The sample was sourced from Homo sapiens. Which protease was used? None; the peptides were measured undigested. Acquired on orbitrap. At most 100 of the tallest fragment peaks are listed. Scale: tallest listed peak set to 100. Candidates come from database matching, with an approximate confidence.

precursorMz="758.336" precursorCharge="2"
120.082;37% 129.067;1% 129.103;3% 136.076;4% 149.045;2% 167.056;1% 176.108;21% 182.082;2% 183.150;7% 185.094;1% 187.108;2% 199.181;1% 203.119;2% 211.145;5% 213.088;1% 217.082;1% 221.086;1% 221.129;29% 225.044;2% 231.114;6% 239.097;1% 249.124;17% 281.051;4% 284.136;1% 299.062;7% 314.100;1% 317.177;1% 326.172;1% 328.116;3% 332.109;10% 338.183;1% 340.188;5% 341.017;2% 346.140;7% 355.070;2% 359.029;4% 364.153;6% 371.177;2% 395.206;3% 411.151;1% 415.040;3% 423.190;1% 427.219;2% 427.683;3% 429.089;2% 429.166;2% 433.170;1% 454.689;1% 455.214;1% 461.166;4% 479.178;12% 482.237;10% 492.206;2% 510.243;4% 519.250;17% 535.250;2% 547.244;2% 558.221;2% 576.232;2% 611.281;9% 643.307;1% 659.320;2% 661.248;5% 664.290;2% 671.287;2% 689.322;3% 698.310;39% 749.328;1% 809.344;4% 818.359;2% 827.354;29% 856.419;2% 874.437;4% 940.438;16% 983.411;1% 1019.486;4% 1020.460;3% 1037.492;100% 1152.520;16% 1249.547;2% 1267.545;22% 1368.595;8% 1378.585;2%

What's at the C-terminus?
Tyrosine, Y.

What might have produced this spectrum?
  FTDDPLESESGRY	firm

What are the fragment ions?
120.082: immonium F; 136.076: immonium Y; 182.082: y(1); 183.150: int. PL-CO; 185.094: int. DP-CO; 211.145: int. PL; 213.088: int. DP; 217.082: int. TD; 221.129: a(2); 231.114: b(2)-H2O; 249.124: b(2); 314.100: int. TDD-H2O; 326.172: int. DPL; 328.116: int. DDP; 332.109: int. TDD; 338.183: y(2); 340.188: int. PLE; 346.140: b(3)-H2O; 364.153: b(3); 395.206: y(3); 427.219: int. PLES; 429.166: int. TDDP; 455.214: int. DPLE; 461.166: b(4)-H2O; 479.178: b(4); 482.237: y(4); 510.243: y(9)-H2O 2+; 519.250: y(9) 2+; 558.221: b(5)-H2O; 576.232: b(5); 611.281: y(5); 689.322: b(6); 698.310: y(6); 749.328: prec-H2O 2+; 809.344: y(7)-H2O; 818.359: b(7); 827.354: y(7); 940.438: y(8); 1019.486: y(9)-H2O; 1020.460: y(9)-NH3; 1037.492: y(9); 1152.520: y(10); 1249.547: y(11)-H2O; 1267.545: y(11); 1368.595: y(12)

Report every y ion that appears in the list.
y1, y2, y3, y4, y5, y6, y7, y8, y9, y10, y11 and y12.

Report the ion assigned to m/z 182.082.
For m/z 182.082, the assignment is y(1): the last residue (Y), charge 1+.

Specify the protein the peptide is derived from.
G-protein coupled receptor-associated protein LMBRD2 (LMBRD2, Q68DH5), residues 665 to 677.